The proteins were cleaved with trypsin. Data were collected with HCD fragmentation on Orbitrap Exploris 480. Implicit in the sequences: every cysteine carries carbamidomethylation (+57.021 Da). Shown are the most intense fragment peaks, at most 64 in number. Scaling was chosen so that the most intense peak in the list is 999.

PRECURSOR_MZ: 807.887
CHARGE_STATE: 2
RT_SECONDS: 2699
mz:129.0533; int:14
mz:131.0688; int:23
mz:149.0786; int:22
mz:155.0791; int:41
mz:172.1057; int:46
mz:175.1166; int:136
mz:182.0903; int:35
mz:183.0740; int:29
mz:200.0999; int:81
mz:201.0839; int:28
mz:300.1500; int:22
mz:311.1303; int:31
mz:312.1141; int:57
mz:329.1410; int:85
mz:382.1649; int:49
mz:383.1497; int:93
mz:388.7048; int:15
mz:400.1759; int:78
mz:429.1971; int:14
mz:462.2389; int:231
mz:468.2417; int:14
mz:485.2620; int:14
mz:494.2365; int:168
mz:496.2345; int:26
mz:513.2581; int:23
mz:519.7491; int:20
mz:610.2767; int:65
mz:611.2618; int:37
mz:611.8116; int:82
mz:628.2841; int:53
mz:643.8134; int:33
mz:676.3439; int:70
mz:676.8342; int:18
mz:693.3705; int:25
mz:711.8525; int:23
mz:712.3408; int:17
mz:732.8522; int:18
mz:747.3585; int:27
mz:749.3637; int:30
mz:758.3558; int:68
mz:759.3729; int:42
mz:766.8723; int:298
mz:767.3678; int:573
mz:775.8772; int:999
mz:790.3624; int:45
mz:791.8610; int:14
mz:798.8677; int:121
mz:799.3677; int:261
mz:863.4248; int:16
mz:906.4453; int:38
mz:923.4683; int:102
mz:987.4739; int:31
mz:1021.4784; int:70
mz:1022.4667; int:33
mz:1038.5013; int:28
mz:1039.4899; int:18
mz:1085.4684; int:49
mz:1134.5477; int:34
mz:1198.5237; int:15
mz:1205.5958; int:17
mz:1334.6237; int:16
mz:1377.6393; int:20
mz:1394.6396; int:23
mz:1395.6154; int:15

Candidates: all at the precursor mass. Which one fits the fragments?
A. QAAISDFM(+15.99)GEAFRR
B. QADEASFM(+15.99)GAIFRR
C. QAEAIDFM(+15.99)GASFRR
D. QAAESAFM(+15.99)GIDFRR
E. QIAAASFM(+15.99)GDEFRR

C, sequence QAEAIDFM(+15.99)GASFRR. Totals of matched b and y ions: 2 for A, 2 for B, 10 for C, 4 for D and 1 for E.

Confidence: almost certain, 99%
Marked peaks:
ion	m/z
precursor-CH4SO++	775.8772
precursor-NH3++	799.3677
y8-CH4SO++	462.2389
y8++	494.2365
y1+	175.1166
precursor-H2O++	798.8677
y8-CH4SO+	923.4683
b4-NH3+	383.1497
b3+	329.1410
y11-CH4SO++	611.8116
b2+	200.0999
b4+	400.1759
y6-NH3+	676.3439
b6-H2O+	610.2767
b3-NH3+	312.1141
b6+	628.2841
b4-H2O+	382.1649
y9-NH3+	1085.4684
a2+	172.1057
b6-NH3+	611.2618
b2-H2O+	182.0903
y11++	643.8134
y8+	987.4739
b3-H2O+	311.1303
b2-NH3+	183.0740
y9-CH4SO+	1038.5013
b5-NH3+	496.2345
y6+	693.3705
b5+	513.2581
int. AID	300.1500
a5+	485.2620